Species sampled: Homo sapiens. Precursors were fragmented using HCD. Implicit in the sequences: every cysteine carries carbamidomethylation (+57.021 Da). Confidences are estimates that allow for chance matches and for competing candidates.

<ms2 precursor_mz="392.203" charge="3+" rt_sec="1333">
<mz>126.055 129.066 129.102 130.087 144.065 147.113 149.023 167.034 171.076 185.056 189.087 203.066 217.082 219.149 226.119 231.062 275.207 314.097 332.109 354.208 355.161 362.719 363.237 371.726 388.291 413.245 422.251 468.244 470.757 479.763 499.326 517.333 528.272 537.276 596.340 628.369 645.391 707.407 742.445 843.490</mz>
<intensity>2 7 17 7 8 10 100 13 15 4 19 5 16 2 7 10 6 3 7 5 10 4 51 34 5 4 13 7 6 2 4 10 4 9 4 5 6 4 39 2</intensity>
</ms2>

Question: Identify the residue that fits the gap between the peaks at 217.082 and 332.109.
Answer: With a residue mass of 115.027, aspartate (D) matches the gap of 115.027.

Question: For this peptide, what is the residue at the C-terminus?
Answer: Lysine, written K.

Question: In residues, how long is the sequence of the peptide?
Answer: It contains 10 residues.

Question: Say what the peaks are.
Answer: 742.45 = y6; 371.73 = y6^2; 189.09 = a2; 129.10 = y1-H2O; 217.08 = b2; 422.25 = y7^2; 147.11 = y1; 231.06 = int DD; 355.16 = int PQE; 517.33 = y4; 537.28 = y9^2; 226.12 = int PQ; 468.24 = int PQEL; 130.09 = y1-NH3; 332.11 = b3; 470.76 = y8-H2O^2; 275.21 = y2; 645.39 = y5; 628.37 = y5-NH3; 388.29 = y3; 203.07 = int DD-CO; 413.25 = y7-H2O^2; 596.34 = int PQELK; 528.27 = y9-H2O^2; 362.72 = y6-H2O^2; 499.33 = y4-H2O; 314.10 = b3-H2O; 843.49 = y7; 479.76 = y8^2

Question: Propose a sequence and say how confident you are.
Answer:
#1 TDDTPQELKK, probability 99%

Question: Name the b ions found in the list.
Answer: b2 and b3.